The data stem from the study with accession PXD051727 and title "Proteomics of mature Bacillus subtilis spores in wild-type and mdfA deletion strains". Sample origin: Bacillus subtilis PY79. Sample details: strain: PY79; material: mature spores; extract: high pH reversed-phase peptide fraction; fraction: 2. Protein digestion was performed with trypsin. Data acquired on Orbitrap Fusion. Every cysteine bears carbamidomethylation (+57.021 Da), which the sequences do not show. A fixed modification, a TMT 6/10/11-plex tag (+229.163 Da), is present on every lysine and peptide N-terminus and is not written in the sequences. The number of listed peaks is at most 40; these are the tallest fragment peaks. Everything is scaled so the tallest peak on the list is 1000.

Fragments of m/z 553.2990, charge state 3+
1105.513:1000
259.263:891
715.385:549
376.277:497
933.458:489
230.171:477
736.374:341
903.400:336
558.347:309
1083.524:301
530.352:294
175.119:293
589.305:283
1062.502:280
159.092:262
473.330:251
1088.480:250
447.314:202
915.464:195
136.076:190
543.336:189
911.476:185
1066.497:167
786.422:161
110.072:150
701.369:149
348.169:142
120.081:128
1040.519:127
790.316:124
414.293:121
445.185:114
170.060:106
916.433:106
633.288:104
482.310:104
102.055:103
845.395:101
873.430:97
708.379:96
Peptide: EIGDGM(ox)LTNPIPR
Assignment confidence: high, 90%
Alternative assignments: none
Molecular formula: C68[13C]4H121N18[15N]O23S
Matched intensity: 11%
Bonds covered: 3 of 12
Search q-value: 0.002
From protein: Putative aldehyde dehydrogenase AldY (aldY, P94358)
Residues: 213-225
Order not shown by the fragments: E1-G5, M6-N9, P10-P12
Fragment matches:
| m/z | ion |
|---|---|
| 175.119 | y1+ |
| 482.310 | y4+ |
| 701.369 | b5+ |
| 102.055 | Imm-E |
| 230.171 | intact tag |